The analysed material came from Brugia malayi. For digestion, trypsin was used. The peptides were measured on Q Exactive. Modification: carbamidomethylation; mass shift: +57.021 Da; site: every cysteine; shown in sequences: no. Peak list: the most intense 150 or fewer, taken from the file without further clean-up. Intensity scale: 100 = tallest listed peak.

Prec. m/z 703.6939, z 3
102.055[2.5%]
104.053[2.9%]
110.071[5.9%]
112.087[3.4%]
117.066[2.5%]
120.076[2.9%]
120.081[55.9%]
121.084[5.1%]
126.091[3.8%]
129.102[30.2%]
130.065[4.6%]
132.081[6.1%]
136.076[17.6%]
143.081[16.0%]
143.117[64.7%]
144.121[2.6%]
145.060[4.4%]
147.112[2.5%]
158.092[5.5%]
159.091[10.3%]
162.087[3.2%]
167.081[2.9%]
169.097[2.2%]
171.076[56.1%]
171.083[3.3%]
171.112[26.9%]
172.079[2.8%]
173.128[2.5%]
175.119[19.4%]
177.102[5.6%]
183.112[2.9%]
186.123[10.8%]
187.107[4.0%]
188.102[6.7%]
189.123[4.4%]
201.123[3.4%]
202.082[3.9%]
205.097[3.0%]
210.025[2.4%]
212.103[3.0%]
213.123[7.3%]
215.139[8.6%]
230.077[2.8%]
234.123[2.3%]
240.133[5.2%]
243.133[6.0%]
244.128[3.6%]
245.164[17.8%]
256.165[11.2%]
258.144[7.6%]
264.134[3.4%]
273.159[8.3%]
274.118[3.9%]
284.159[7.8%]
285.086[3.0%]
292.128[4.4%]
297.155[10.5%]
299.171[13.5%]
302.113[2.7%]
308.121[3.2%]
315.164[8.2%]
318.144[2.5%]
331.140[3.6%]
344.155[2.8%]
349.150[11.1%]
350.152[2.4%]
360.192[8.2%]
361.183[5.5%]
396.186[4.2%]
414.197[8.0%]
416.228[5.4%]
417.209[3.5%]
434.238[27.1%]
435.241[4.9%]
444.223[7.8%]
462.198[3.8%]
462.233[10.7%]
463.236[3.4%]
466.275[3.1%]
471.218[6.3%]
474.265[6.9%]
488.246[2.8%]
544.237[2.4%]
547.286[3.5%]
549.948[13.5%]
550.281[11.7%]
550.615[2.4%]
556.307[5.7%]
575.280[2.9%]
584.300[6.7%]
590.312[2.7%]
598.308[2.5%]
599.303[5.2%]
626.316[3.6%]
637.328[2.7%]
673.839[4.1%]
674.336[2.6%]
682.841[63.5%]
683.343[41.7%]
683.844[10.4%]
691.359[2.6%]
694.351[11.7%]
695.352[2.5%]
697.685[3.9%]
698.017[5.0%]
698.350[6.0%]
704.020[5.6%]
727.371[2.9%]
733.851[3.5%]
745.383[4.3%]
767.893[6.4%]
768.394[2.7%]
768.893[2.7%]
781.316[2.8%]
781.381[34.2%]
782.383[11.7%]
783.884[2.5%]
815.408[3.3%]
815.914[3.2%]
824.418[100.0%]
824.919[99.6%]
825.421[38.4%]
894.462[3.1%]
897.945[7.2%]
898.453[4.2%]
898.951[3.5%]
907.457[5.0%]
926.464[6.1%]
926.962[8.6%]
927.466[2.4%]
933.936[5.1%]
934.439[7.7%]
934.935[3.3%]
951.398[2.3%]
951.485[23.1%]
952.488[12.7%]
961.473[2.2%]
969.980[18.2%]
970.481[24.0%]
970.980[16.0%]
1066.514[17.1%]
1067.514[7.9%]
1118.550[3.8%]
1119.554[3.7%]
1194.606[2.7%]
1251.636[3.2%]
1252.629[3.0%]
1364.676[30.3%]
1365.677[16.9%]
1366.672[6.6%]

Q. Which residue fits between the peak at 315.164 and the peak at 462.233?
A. The observed gap, 147.069, agrees with the residue mass of phenylalanine (F), 147.068.

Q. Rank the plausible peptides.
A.
- GLSGFP[Oxidation]GIP[Oxidation]GKDGISGYLGER, high, 90%

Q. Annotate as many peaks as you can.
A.
- 102.055: imm(E)
- 112.087: imm(R-NH3)
- 117.066: internal SG-CO
- 120.081: imm(F)
- 121.084: imm(F) 13C
- 136.076: imm(Y)
- 143.081: internal P[Oxidation]G-CO
- 143.117: a2+
- 144.121: a2+ 13C
- 145.060: internal SG
- 158.092: y1-NH3+
- 171.076: internal P[Oxidation]G
- 171.112: b2+
- 172.079: internal P[Oxidation]G 13C
- 173.128: internal LS-CO
- 175.119: y1+
- 177.102: internal GF-CO
- 183.112: internal LS-H2O
- 186.123: internal GK
- 201.123: internal LS
- 205.097: internal GF
- 240.133: b3-H2O+
- 244.128: internal KD
- 258.144: b3+
- 274.118: internal SGF-H2O
- 284.159: internal P[Oxidation]GI
- 292.128: internal SGF
- 297.155: b4-H2O+
- 299.171: internal P[Oxidation]GK
- 308.121: internal SGY
- 315.164: b4+
- 318.144: internal GFP[Oxidation]
- 344.155: y3-NH3+
- 361.183: y3+
- 414.197: internal P[Oxidation]GKD
- 434.238: a5+
- 435.241: a5+ 13C
- 444.223: b5-H2O+
- 462.233: b5+
- 463.236: b5+ 13C
- 471.218: internal P[Oxidation]GKDG
- 474.265: y4+
- 547.286: a6+
- 575.280: b6+
- 584.300: internal P[Oxidation]GKDGI
- 626.316: y12++
- 637.328: y5+
- 673.839: y13-H2O++
- 674.336: y13-H2O++ 13C
- 682.841: y13++
- 683.343: y13++ 13C
- 683.844: y13++ 13C2
- 694.351: y6+
- 695.352: y6+ 13C
- 697.685: prec-H2O+++
- 698.017: prec-H2O+++ 13C
- 698.350: prec-H2O+++ 13C2
- 727.371: b8-H2O+
- 745.383: b8+
- 767.893: y15++
- 768.394: y15++ 13C
- 768.893: y15++ 13C2
- 781.381: y7+
- 782.383: y7+ 13C
- 815.408: y16-H2O++
- 815.914: y16-H2O++ 13C
- 824.418: y16++
- 824.919: y16++ 13C
- 825.421: y16++ 13C2
- 894.462: y8+
- 897.945: y17++
- 898.453: y17++ 13C
- 898.951: y17++ 13C2
- 926.464: y18++
- 926.962: y18++ 13C
- 927.466: y18++ 13C2
- 951.485: y9+
- 952.488: y9+ 13C
- 961.473: y19-NH3++
- 969.980: y19++
- 970.481: y19++ 13C
- 970.980: y19++ 13C2
- 1066.514: y10+
- 1067.514: y10+ 13C
- 1194.606: y11+
- 1251.636: y12+
- 1252.629: y12+ 13C
- 1364.676: y13+
- 1365.677: y13+ 13C
- 1366.672: y13+ 13C2

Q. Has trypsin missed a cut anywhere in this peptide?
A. The chain stayed uncut after K11, which makes 1.

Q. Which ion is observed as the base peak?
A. The ion y16++ accounts for m/z 824.418: the last 16 residues (PGIPGKDGISGYLGER), charge 2+.